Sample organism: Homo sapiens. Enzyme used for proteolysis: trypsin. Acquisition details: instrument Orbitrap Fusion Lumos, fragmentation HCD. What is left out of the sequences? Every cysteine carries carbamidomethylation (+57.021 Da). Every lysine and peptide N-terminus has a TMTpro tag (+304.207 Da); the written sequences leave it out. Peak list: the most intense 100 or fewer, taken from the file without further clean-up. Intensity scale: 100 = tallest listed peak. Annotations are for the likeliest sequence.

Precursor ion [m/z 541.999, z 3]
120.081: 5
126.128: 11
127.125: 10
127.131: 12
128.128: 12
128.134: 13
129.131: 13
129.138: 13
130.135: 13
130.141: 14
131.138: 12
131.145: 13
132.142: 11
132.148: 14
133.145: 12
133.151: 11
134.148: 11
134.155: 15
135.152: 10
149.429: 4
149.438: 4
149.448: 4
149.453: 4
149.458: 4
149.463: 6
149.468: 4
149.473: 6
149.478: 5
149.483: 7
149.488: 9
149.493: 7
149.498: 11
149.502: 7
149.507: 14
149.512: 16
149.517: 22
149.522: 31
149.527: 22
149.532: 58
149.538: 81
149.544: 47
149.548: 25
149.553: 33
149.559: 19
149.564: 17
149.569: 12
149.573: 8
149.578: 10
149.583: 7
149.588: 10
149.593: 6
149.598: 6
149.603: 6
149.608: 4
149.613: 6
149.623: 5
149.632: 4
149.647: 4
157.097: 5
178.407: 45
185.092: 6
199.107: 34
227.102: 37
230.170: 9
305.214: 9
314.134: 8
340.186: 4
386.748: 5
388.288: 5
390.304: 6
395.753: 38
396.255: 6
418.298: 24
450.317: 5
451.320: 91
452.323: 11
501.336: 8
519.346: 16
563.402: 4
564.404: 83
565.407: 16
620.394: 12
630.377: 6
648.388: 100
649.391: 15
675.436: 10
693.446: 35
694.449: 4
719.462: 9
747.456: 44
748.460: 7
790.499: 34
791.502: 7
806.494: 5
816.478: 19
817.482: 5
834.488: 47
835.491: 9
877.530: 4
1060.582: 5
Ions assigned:
reporter ion	126.13
reporter ion	127.13
reporter ion	127.13
reporter ion	128.13
reporter ion	128.13
reporter ion	129.13
reporter ion	129.14
reporter ion	130.14
reporter ion	130.14
reporter ion	131.14
reporter ion	131.15
reporter ion	132.14
reporter ion	132.15
reporter ion	133.15
reporter ion	133.15
reporter ion	134.15
reporter ion	134.16
reporter ion	135.15
int. SP-28	157.10
int. SP	185.09
int. PE-28	199.11
int. PE	227.10
whole tag	305.21
int. SPE	314.13
int. PEL	340.19
y4-18^2+	386.75
a1	390.30
y4^2+	395.75
y4^2+ isotope	396.26
b1	418.30
y1	451.32
y1 isotope	452.32
b2-18	501.34
b2	519.35
y2	564.40
y2 isotope	565.41
a3	620.39
b3-18	630.38
b3	648.39
b3 isotope	649.39
y3-18	675.44
y3	693.45
y3 isotope	694.45
a4	719.46
b4	747.46
b4 isotope	748.46
y4	790.50
y4 isotope	791.50
a5	806.49
b5-18	816.48
b5-18 isotope	817.48
b5	834.49
b5 isotope	835.49
y5	877.53
b7	1060.58
Best hit: LTEVSPELK (0.99)
Mods: only the fixed ones; Theoretical neutral mass: 1622.9740 Da; Matched intensity: 62%; Bonds covered: 8 of 8; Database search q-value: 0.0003; Species: Homo sapiens; Precursor neutral mass: 1622.975 Da; Stretches of unproven order: none